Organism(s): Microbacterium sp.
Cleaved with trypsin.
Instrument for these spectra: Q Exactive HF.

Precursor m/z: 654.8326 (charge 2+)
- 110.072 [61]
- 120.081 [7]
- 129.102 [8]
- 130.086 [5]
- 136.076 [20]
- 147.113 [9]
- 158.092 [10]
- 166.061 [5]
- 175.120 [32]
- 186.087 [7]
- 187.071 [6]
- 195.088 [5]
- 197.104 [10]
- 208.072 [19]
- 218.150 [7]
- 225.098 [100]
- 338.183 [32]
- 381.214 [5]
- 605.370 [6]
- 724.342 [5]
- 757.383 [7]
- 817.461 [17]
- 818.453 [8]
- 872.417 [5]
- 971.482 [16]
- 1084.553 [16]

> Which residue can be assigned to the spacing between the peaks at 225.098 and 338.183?
The gap is 113.085, which matches leucine or isoleucine (L/I), residue mass 113.084.

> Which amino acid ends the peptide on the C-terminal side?
Lysine, symbol K.

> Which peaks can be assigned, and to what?
imm H = 110.072, imm F = 120.081, y1-H2O = 129.102, y1-NH3 = 130.086, imm Y = 136.076, y1 = 147.113, a2 = 197.104, y2 = 218.150, b2 = 225.098, b3 = 338.183, y3 = 381.214, y7 = 757.383, y8 = 872.417, y9 = 971.482

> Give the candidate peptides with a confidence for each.
SHLVDGTFAYAK (almost certain)

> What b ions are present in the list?
b2 and b3.

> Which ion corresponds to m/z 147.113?
Peak at m/z 147.113, assigned y1: the last residue (K), charge 1+.

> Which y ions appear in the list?
y1, y2, y3, y7, y8 and y9.